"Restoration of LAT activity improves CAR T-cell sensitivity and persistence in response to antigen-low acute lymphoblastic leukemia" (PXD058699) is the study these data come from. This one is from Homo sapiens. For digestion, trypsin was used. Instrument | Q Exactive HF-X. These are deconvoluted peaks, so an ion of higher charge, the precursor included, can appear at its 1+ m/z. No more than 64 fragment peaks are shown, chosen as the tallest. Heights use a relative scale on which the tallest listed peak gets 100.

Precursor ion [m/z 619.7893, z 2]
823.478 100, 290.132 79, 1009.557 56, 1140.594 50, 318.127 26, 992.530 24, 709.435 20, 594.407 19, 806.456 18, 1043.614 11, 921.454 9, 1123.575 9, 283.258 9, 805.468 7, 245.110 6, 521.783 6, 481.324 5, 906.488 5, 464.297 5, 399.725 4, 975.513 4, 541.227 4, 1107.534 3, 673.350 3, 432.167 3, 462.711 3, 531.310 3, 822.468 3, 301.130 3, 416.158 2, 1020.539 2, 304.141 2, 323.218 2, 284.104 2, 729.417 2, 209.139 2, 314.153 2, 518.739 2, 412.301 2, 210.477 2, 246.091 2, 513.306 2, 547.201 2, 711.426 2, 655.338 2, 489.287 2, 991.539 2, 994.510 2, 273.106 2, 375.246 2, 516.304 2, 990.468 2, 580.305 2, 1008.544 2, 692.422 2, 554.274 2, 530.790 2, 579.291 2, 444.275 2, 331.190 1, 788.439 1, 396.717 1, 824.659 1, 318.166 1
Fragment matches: y2 at 283.258 | y3 at 412.301 | y7 at 921.454 | y8 at 1107.534 | y8 2+ at 554.274 | b2 at 318.127 | b3 at 432.167 | b4 at 547.201 | y4-H3PO4 at 481.324 | y5-H3PO4 at 594.407 | y6-H3PO4 at 709.435 | y7-H3PO4 at 823.478 | y8-H3PO4 at 1009.557 | b8-H3PO4 at 990.468 | a2 at 290.132 | internal WN at 301.130 | internal WND at 416.158
Likeliest peptide: MWNDLS(+79.97)EK(+4.03)K(+4.03)
Estimated confidence: firm, 99%
Mods: phosphorylation on S6, a SILAC label on K8 and a SILAC label on K9; Explained intensity: 61%; Cleavages seen: 6 of 8; Protein: Nucleolar transcription factor 1 (UBTF, P17480); Residues: 444-452; Neutral mass: 1237.564 Da